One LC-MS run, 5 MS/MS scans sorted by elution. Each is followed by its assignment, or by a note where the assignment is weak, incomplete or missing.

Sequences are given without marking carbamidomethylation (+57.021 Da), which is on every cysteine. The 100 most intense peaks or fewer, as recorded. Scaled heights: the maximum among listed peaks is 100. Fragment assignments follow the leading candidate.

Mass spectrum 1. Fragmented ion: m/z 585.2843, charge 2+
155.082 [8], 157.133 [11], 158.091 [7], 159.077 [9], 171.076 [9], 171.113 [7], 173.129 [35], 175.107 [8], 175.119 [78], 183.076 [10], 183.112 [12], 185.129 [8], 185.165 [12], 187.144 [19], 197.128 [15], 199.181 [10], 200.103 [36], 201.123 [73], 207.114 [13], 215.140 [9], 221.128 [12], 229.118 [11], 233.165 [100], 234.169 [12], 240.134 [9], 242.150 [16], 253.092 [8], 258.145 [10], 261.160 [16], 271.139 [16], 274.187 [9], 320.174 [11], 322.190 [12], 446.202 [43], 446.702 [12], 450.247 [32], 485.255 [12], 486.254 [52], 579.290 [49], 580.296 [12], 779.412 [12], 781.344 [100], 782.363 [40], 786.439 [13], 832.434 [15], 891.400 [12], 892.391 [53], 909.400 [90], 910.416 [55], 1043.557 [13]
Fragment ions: 158.09 -> y(1)-NH3; 175.12 -> y(1); 233.17 -> a(2); 234.17 -> a(2) isotope; 242.15 -> int(LQ); 261.16 -> b(2); 322.19 -> y(2); 446.20 -> y(7)-H2O 2+; 446.70 -> y(7)-H2O 2+ isotope; 450.25 -> y(3); 579.29 -> y(4); 580.30 -> y(4) isotope; 781.34 -> y(6); 891.40 -> y(7)-H2O; 892.39 -> y(7)-NH3; 909.40 -> y(7)
Match: FLQSDEQFR
Confidence in the match: probable
Close rivals: nothing close
Elemental formula: C52H76N14O17
Calculated mass: 1168.5513 Da
Error: +2.4 ppm
Share of listed intensity explained: 51%

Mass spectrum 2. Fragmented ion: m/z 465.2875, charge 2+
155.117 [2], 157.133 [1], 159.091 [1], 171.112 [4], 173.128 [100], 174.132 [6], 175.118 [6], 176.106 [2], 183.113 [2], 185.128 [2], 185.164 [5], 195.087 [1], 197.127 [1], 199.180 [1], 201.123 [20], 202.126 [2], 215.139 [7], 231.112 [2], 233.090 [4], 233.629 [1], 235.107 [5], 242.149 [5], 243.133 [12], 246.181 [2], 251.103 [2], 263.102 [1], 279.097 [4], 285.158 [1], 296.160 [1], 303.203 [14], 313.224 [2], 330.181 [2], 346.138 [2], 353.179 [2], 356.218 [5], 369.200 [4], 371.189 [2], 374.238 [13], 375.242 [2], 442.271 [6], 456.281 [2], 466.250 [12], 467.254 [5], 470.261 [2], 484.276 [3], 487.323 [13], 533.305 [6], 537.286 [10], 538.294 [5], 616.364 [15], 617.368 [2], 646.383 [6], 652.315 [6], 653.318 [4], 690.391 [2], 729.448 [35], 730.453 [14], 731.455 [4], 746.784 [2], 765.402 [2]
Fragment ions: 157.13 -> int(LA-CO); 173.13 -> a(2); 174.13 -> a(2) isotope; 183.11 -> b(2)-H2O; 185.13 -> int(LA); 201.12 -> b(2); 202.13 -> b(2) isotope; 215.14 -> int(LE-CO); 242.15 -> int(LAG); 243.13 -> int(LE); 246.18 -> y(2); 303.20 -> y(3); 356.22 -> int(LEL); 371.19 -> int(ELAG); 374.24 -> y(4); 375.24 -> y(4) isotope; 456.28 -> precursor-H2O 2+; 487.32 -> y(5); 616.36 -> y(6); 617.37 -> y(6) isotope; 729.45 -> y(7); 730.45 -> y(7) isotope; 731.46 -> y(7) 2nd isotope
Match: TVLELAGVK
Confidence in the match: probable
Close rivals: nothing close
Elemental formula: C42H76N10O13
Calculated mass: 928.5593 Da
Error: +1.2 ppm
Share of listed intensity explained: 68%

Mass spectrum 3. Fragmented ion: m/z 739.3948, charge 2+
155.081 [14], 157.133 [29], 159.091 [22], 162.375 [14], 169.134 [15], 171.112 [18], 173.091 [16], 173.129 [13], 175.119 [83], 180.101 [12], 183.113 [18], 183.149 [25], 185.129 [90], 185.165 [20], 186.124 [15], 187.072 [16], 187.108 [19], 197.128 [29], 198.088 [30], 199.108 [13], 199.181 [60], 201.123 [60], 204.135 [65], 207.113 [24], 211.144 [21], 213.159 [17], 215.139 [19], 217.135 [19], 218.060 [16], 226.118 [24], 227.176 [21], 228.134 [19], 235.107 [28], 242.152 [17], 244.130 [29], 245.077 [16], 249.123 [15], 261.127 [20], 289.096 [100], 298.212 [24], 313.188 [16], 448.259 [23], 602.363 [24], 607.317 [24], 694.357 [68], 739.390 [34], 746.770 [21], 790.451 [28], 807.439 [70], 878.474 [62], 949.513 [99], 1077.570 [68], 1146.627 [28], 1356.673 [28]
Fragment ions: none
Match: none found

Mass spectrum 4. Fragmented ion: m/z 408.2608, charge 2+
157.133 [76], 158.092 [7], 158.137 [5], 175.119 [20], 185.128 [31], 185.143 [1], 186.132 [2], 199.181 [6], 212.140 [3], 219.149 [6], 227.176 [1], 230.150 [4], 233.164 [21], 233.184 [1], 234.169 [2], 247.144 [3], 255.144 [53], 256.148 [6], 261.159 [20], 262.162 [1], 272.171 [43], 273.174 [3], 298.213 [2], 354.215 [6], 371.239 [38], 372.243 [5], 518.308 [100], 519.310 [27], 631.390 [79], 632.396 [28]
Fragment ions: 157.13 -> a(2); 158.09 -> y(1)-NH3; 158.14 -> a(2) isotope; 175.12 -> y(1); 185.13 -> b(2); 186.13 -> b(2) isotope; 199.18 -> int(LL-CO); 219.15 -> int(FV-CO); 227.18 -> int(LL); 233.16 -> int(LF-CO); 234.17 -> int(LF-CO) isotope; 247.14 -> int(FV); 255.14 -> y(2)-NH3; 256.15 -> y(2)-NH3 isotope; 261.16 -> int(LF); 262.16 -> int(LF) isotope; 272.17 -> y(2); 273.17 -> y(2) isotope; 298.21 -> b(3); 354.22 -> y(3)-NH3; 371.24 -> y(3); 372.24 -> y(3) isotope; 518.31 -> y(4); 519.31 -> y(4) isotope; 631.39 -> y(5); 632.40 -> y(5) isotope
Match: ALLFVPR
Confidence in the match: favoured
Close rivals: AILFVPR [outside chance]

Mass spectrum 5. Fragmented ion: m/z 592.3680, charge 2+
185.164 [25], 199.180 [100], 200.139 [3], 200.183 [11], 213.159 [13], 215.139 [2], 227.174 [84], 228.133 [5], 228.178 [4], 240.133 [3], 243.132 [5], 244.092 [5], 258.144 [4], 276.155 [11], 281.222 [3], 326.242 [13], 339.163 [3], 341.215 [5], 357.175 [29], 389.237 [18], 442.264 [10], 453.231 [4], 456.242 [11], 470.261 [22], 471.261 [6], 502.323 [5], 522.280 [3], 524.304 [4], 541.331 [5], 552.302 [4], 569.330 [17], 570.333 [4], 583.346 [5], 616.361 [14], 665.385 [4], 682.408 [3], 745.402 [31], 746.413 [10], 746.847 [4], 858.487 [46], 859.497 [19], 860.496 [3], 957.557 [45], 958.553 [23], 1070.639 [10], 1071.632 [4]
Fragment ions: 185.16 -> int(LV-CO); 199.18 -> a(2); 200.14 -> int(NL-CO); 200.18 -> a(2) isotope; 213.16 -> int(LV); 215.14 -> int(IE-CO); 227.17 -> b(2); 228.13 -> int(NL); 228.18 -> b(2) isotope; 243.13 -> int(IE); 244.09 -> int(EN); 258.14 -> y(2)-H2O; 276.16 -> y(2); 326.24 -> b(3); 339.16 -> int(IEN-H2O); 341.22 -> int(NLI); 357.18 -> int(IEN); 389.24 -> y(3); 456.24 -> int(VIEN); 470.26 -> int(IENL); 471.26 -> int(IENL) isotope; 502.32 -> y(4); 616.36 -> y(5); 665.39 -> b(6)-NH3; 682.41 -> b(6); 745.40 -> y(6); 858.49 -> y(7); 859.50 -> y(7) isotope; 860.50 -> y(7) 2nd isotope; 957.56 -> y(8); 958.55 -> y(8) isotope; 1070.64 -> y(9)
Match: ILVIENLIEK
Confidence in the match: secure
Close rivals: nothing close
Elemental formula: C55H98N12O16
Calculated mass: 1182.7224 Da
Error: -0.8 ppm
Share of listed intensity explained: 88%

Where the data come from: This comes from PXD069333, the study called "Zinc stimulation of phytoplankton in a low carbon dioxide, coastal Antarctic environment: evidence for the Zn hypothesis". Shipboard incubation experiments with natural coastal Antarctic phytoplankton communities tested whether zinc, iron and vitamin B12 limit growth. Seawater was amended with iron, zinc, B12, combinations, or the iron chelator desferrioxamine B, and the biomass was analysed by metaproteomics to detect zinc and iron stress proteins. The protease used was trypsin. The spectra were recorded on Orbitrap Fusion.